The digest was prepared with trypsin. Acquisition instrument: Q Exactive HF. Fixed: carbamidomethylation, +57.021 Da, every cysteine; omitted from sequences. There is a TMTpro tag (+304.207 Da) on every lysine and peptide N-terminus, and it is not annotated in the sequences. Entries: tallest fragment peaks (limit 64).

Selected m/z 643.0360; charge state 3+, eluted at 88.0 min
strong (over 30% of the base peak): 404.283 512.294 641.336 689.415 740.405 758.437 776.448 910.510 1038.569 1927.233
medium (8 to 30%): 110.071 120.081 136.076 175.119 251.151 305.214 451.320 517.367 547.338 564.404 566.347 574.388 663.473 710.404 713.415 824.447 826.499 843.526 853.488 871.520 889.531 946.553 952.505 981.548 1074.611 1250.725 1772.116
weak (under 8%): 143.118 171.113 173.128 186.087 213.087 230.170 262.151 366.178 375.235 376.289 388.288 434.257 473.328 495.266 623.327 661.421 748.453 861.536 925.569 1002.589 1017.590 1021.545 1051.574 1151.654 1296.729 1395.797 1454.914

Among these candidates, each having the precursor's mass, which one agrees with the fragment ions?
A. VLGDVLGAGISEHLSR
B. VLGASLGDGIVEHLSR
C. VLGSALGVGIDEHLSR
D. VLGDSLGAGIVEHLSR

(D)
Ion matches (b and y): 9 for A, 13 for B, 9 for C and 20 for D.

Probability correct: 0.99
Fragment ions:
mz,ion
110.071,immonium H
143.118,internal LG-CO
171.113,internal LG
175.119,y1
186.087,internal GAG
251.151,internal HL
262.151,y2
305.214,tag ion
366.178,internal VEH
375.235,y3
376.289,a1
404.283,b1
495.266,y4-NH3
512.294,y4
517.367,b2
574.388,b3
623.327,y5-H2O
641.336,y5
661.421,a4
689.415,b4
740.405,y6
748.453,a5
758.437,b5-H2O
776.448,b5
853.488,y7
861.536,a6
871.520,b6-H2O
889.531,b6
910.510,y8
946.553,b7
981.548,y9
1017.590,b8
1021.545,y10-NH3
1038.569,y10
1074.611,b9
1151.654,y11